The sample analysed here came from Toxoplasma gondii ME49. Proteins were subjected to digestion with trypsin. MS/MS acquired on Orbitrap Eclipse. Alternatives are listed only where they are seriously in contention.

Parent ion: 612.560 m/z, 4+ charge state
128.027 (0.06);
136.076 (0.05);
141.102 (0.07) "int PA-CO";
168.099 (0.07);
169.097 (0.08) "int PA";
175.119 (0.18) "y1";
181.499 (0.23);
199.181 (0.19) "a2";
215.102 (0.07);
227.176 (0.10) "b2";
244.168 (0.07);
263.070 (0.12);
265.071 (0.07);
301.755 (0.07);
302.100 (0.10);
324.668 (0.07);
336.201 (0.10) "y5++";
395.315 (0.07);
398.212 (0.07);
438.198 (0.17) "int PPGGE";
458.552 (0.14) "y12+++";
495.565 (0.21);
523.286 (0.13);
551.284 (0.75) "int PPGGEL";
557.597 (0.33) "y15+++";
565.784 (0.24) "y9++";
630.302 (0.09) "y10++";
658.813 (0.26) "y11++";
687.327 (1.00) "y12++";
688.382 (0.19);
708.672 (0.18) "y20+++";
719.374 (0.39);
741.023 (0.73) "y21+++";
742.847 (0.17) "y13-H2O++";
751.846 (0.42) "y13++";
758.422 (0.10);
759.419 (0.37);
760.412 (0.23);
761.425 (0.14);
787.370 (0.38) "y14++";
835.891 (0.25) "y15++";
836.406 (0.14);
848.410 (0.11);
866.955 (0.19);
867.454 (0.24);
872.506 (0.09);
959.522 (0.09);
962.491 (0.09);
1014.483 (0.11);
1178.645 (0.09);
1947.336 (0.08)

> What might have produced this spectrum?
  LLPPGGELPAEGGESEQDKRPDR | secure

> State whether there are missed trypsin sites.
The peptide has 1, after K19.

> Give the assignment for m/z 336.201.
It is y5++ at m/z 336.201: the last 5 residues (KRPDR), charge 2+.

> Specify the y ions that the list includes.
y1, y5, y9, y10, y11, y12, y13, y14, y15, y20 and y21.

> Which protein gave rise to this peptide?
Gpi16 subunit, GPI transamidase component protein (TGME49_308000, S8EMW6), residues 365 to 387.